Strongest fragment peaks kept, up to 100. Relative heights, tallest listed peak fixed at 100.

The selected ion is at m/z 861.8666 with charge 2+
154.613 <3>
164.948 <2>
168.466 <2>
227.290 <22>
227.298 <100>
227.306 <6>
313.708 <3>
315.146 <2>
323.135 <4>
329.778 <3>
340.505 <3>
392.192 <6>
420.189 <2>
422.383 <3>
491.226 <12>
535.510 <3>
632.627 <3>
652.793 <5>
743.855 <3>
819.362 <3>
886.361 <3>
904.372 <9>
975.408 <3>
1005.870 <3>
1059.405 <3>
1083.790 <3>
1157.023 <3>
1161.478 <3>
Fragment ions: 904.372 [y8] | 975.408 [y9] | 1161.478 [y11] | 323.135 [b4] | 420.189 [b5] | 491.226 [b6] | 819.362 [b10] | 886.361 [y8-H2O] | 392.192 [a5]
Proposed peptides:
  [Gln->pyro-Glu]-QGGPPAADAAGPDDM[Oxidation]EPK - good
Modified residues: cyclisation to pyroglutamate on the N-terminus and oxidation on M15
Elemental formula: C71H107N19O29S
Precursor error: -0.9 ppm
Matched intensity: 21%
Bonds covered: 6 of 17
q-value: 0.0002
Protein match: Sarcospan (SSPN, Q14714)
Protein positions: 13-30
Taxon: Homo sapiens
Neutral mass: 1721.719 Da

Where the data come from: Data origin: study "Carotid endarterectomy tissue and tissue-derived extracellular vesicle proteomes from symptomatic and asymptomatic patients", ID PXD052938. The sample material stems from Homo sapiens. Proteins were cut into peptides with trypsin. The instrument was Orbitrap Exploris 480, and the fragmentation method was HCD.